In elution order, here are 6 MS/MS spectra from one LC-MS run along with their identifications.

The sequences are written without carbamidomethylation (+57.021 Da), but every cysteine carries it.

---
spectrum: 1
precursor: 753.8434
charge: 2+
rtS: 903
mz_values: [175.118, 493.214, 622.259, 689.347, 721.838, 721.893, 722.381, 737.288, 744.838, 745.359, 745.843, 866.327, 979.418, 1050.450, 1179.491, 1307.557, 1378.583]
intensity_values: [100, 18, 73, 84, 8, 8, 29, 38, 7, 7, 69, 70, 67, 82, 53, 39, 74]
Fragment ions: 175.12 y1 | 493.21 y4 | 622.26 y5 | 737.29 y6 | 866.33 y7 | 979.42 y8 | 1050.45 y9 | 1179.49 y10 | 1307.56 y11 | 1378.58 y12 | 744.84 prec-H2O 2+
ID: KAQQ(+0.98)ALEDETGCR (high)
Mods: deamidation on Q4; Formula: C59H99N19O25S; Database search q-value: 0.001

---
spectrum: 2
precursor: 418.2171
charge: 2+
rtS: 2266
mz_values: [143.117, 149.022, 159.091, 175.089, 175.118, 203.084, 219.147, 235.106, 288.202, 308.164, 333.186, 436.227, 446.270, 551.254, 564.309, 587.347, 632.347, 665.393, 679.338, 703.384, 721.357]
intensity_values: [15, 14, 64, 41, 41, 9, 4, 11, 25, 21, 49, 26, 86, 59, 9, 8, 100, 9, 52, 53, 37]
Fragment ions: 175.12 y1 | 333.19 y3 | 446.27 y4 | 632.35 y5 | 703.38 y6 | 203.08 b2 | 308.16 y5-NH3 2+ | 175.09 a2 | 159.09 imm. W
ID: MAWLASR via the M+1 peak (high)
Mods: none; Formula: C37H59N11O9S; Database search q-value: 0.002

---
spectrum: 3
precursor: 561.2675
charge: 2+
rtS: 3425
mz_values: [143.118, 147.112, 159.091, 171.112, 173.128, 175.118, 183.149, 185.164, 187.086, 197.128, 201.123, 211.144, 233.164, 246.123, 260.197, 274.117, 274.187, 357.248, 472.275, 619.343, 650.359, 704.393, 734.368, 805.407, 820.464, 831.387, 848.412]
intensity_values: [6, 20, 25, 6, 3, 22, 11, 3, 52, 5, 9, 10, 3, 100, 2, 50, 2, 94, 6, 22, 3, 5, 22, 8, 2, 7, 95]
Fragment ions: 147.11 y1 | 260.20 y2 | 357.25 y3 | 472.28 y4 | 619.34 y5 | 734.37 y6 | 848.41 y7 | 274.12 b2 | 831.39 y7-NH3 | 246.12 a2 | 183.15 internal PL-CO | 211.14 internal PL | 159.09 imm. W
ID: SWNDFDPLK (very high)
Mods: none; Formula: C52H72N12O16

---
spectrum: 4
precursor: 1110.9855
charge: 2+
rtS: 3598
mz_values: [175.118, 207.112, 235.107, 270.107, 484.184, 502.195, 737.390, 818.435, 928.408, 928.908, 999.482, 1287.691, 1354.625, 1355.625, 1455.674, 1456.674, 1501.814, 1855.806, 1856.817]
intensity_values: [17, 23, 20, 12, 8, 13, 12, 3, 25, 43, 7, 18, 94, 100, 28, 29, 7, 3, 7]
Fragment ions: 175.12 y1 | 737.39 y7 | 999.48 y9 | 1354.63 y12 | 1455.67 y13 | 1855.81 y17 | 928.41 y17 2+ | 235.11 b2 | 207.11 a2 | 270.11 internal PDG | 502.20 internal PDGMT | 928.91 y17 2+ 13C | 1355.63 y12 13C | 1456.67 y13 13C | 1856.82 y17 13C
ID: AYEPDGMTPEEFDTFGGTVR via the M+2 peak (high)
Mods: none; Formula: C97H139N23O35S

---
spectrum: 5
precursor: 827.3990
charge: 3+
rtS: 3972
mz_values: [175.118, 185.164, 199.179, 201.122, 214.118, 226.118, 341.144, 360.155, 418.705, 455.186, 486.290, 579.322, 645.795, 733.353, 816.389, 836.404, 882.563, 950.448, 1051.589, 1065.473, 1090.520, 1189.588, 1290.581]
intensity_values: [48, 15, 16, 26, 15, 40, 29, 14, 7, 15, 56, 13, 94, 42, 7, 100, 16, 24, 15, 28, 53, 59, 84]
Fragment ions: 175.12 y1 | 579.32 y5 | 836.40 y7 | 418.71 y7 2+ | 950.45 y8 | 1065.47 y9 | 1290.58 y11 | 645.80 y11 2+ | 733.35 b6 | 1090.52 b9 | 1189.59 b10 | 816.39 y14-H2O 2+ | 226.12 internal PQ | 341.14 internal PQD | 360.16 internal PFD | 455.19 internal PQDN
ID: YPIPFDPPYVPQDNPCGAYIR via the M+1 peak (high)
Mods: only the fixed ones; Formula: C116H163N27O32S; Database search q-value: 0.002

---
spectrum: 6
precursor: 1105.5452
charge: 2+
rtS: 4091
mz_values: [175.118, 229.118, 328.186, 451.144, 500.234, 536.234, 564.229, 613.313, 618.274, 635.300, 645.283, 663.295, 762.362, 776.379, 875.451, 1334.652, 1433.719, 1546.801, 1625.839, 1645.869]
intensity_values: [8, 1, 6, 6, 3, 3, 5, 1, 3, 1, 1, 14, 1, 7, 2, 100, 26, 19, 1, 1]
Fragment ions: 175.12 y1 | 1334.65 y13 | 1546.80 y15 | 1645.87 y16 | 451.14 b4 | 564.23 b5 | 663.30 b6 | 776.38 b7 | 875.45 b8 | 645.28 b6-H2O | 536.23 a5 | 635.30 a6 | 229.12 internal DL | 328.19 internal DLV
ID: YGDDLVIVPTGAMTNIATAMR via the M+1 peak (high)
Mods: none; Formula: C95H157N25O31S2; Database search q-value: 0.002

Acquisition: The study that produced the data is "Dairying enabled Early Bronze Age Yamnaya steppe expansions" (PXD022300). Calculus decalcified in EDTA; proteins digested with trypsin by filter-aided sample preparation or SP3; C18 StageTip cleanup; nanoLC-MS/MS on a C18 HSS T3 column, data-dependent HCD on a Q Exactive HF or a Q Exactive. The proteins underwent trypsin digestion. Acquired on Q Exactive HF.